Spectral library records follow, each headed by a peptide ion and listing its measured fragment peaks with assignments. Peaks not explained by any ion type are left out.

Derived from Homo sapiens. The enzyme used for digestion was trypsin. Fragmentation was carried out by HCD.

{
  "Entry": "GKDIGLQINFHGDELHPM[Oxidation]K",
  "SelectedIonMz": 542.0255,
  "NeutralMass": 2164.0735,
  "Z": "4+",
  "productMz": [391.202, 129.103, 110.072, 782.868, 727.350, 670.809, 327.204, 186.124, 791.380, 301.151, 942.437, 782.368, 286.140, 876.434, 120.081, 299.173, 147.113, 868.418, 878.440, 471.258, 1079.497, 867.918, 528.261, 613.786, 414.236, 712.399, 844.433, 283.141],
  "i": [1.000, 0.990, 0.546, 0.530, 0.460, 0.382, 0.338, 0.315, 0.297, 0.286, 0.270, 0.261, 0.245, 0.242, 0.240, 0.216, 0.173, 0.171, 0.159, 0.153, 0.147, 0.138, 0.136, 0.131, 0.121, 0.119, 0.116, 0.113],
  "label": ["y_3", "y_1-H2O", "H immonium", "y_13-NH3^2", "y_12^2", "y_11^2", "y_3-CH4SO", "b_2", "y_13^2", "b_3", "y_8", "y_13-H2O^2", "int(DIG)", "y_15^2", "F immonium", "int(GLQ)", "y_1", "y_15-NH3^2 iso1", "y_8-CH4SO", "b_5", "y_9", "y_15-NH3^2", "y_4", "y_10^2", "b_4", "b_7", "y_15-CH4SO^2", "b_3-H2O"]
}
Estimated confidence: firm